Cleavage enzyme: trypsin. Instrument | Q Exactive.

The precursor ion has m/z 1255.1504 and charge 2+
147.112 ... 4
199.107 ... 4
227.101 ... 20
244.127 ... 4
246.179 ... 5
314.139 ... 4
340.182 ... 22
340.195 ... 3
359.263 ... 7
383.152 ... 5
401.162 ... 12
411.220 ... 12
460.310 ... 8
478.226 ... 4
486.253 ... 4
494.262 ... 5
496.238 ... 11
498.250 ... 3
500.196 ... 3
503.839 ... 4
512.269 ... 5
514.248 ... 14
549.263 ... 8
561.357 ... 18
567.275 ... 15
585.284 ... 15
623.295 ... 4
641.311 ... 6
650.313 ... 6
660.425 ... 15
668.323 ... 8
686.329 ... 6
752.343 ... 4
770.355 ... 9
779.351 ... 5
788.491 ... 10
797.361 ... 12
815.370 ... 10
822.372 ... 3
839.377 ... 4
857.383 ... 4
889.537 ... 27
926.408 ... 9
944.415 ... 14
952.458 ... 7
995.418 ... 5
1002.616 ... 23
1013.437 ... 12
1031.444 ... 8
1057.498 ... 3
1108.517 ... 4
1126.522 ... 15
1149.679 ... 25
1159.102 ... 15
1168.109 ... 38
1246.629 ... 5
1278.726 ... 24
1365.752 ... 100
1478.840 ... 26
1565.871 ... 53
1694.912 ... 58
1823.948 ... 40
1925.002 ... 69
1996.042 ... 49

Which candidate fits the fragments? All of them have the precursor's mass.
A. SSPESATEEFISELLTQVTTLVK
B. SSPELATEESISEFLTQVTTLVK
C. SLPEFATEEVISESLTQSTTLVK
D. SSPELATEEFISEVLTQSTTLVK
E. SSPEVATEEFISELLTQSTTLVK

Best fit: B

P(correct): 0.99
Fragment assignments: [(147.112, "y1"), (199.107, "internal-PE-CO"), (227.101, "internal-PE"), (244.127, "a3"), (246.179, "y2"), (340.182, "internal-PEL"), (359.263, "y3"), (383.152, "b4-H2O"), (401.162, "b4"), (411.220, "internal-PELA"), (460.310, "y4"), (486.253, "a5"), (496.238, "b5-H2O"), (512.269, "internal-PELAT"), (514.248, "b5"), (561.357, "y5"), (567.275, "b6-H2O"), (585.284, "b6"), (641.311, "internal-PELATE"), (660.425, "y6"), (668.323, "b7-H2O"), (686.329, "b7"), (788.491, "y7"), (797.361, "b8-H2O"), (815.370, "b8"), (889.537, "y8"), (926.408, "b9-H2O"), (944.415, "b9"), (1002.616, "y9"), (1013.437, "b10-H2O"), (1031.444, "b10"), (1126.522, "b11-H2O"), (1149.679, "y10"), (1159.102, "y21-H2O++"), (1168.109, "y21++"), (1246.629, "parent-NH3++"), (1278.726, "y11"), (1365.752, "y12"), (1478.840, "y13"), (1565.871, "y14"), (1694.912, "y15"), (1823.948, "y16"), (1925.002, "y17"), (1996.042, "y18")]